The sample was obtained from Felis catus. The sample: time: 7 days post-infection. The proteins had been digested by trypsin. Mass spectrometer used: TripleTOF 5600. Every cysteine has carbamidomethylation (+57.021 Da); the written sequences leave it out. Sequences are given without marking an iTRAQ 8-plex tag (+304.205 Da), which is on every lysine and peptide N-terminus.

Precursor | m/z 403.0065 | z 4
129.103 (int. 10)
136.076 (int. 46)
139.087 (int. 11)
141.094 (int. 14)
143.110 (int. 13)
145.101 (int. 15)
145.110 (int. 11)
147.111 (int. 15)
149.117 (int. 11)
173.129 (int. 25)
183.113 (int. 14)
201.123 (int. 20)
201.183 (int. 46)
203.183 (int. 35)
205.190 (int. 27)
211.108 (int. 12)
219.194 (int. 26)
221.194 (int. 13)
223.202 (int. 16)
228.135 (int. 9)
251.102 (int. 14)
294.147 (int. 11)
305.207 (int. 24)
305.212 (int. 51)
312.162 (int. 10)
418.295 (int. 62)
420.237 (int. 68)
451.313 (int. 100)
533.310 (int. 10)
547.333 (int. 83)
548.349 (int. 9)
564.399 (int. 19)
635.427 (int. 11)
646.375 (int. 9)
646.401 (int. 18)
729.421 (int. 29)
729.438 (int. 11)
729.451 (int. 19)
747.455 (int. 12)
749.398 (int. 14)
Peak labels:
y1 451.31
y2 564.40
y3 635.43
b1 418.30
b2 547.33
b3 646.40
b4 747.46
b4-H2O 729.45
intact tag 305.21
Shortlist:
- LEVTVQALK (0.99)
Modified residues: only the fixed ones
Molecular formula: C59[13C]14H129N17[15N]2O20
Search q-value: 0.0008
From protein: Myosin heavy chain 14 (MYH14, A0ABI8A7B1)
Location: 1533-1541
Taxon: Felis catus
Precursor neutral mass: 1607.997 Da
Order taken from the database: V5-Q6